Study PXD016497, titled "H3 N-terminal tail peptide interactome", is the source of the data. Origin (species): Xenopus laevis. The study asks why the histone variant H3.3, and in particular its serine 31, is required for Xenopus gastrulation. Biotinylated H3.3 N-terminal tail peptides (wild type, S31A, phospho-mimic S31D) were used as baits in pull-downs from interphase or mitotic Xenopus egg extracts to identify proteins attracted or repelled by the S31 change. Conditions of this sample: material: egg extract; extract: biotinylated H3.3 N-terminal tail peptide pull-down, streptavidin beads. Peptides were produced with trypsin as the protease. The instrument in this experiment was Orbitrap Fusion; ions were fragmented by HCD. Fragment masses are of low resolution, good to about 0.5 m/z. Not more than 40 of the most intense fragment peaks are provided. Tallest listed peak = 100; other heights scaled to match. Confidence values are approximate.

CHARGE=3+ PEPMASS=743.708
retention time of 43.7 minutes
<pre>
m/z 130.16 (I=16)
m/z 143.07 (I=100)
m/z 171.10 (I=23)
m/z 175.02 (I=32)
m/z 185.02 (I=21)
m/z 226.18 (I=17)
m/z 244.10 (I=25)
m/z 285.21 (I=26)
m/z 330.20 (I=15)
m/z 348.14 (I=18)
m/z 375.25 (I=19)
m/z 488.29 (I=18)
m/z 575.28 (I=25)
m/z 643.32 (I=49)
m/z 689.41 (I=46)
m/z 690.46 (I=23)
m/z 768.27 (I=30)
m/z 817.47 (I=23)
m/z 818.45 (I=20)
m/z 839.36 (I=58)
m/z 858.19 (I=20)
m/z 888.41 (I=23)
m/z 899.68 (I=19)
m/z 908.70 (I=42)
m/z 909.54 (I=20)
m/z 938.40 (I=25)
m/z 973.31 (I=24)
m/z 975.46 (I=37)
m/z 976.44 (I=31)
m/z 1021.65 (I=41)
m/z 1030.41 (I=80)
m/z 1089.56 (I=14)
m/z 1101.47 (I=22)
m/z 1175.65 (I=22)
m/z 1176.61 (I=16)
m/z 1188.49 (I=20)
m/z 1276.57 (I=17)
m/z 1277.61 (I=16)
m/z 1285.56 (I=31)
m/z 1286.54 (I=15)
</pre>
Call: GINETSVDHTSLSAQNSLSLR
Certainty: 0.99
Elemental formula: C91H153N29O36
Intensity explained: 57%
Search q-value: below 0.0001
Observed mass: 2228.102 Da
Peak annotations:
<pre>
m/z 130.16 (I=16) [?]
m/z 143.07 (I=100) [a2+]
m/z 171.10 (I=23) [b2+]
m/z 175.02 (I=32) [y1+]
m/z 185.02 (I=21) [?]
m/z 226.18 (I=17) [?]
m/z 244.10 (I=25) [?]
m/z 285.21 (I=26) [b3+]
m/z 330.20 (I=15) [?]
m/z 348.14 (I=18) [?]
m/z 375.25 (I=19) [y3+]
m/z 488.29 (I=18) [y4+]
m/z 575.28 (I=25) [y5+]
m/z 643.32 (I=49) [?]
m/z 689.41 (I=46) [y6+]
m/z 690.46 (I=23) [y6+ isotope]
m/z 768.27 (I=30) [?]
m/z 817.47 (I=23) [y7+]
m/z 818.45 (I=20) [?]
m/z 839.36 (I=58) [?]
m/z 858.19 (I=20) [y16++]
m/z 888.41 (I=23) [y8+]
m/z 899.68 (I=19) [y17-H2O++]
m/z 908.70 (I=42) [y17++]
m/z 909.54 (I=20) [?]
m/z 938.40 (I=25) [?]
m/z 973.31 (I=24) [y18++]
m/z 975.46 (I=37) [y9+]
m/z 976.44 (I=31) [?]
m/z 1021.65 (I=41) [?]
m/z 1030.41 (I=80) [y19++]
m/z 1089.56 (I=14) [?]
m/z 1101.47 (I=22) [?]
m/z 1175.65 (I=22) [y11+]
m/z 1176.61 (I=16) [y11+ isotope]
m/z 1188.49 (I=20) [?]
m/z 1276.57 (I=17) [y12+]
m/z 1277.61 (I=16) [y12+ isotope]
m/z 1285.56 (I=31) [?]
m/z 1286.54 (I=15) [?]
</pre>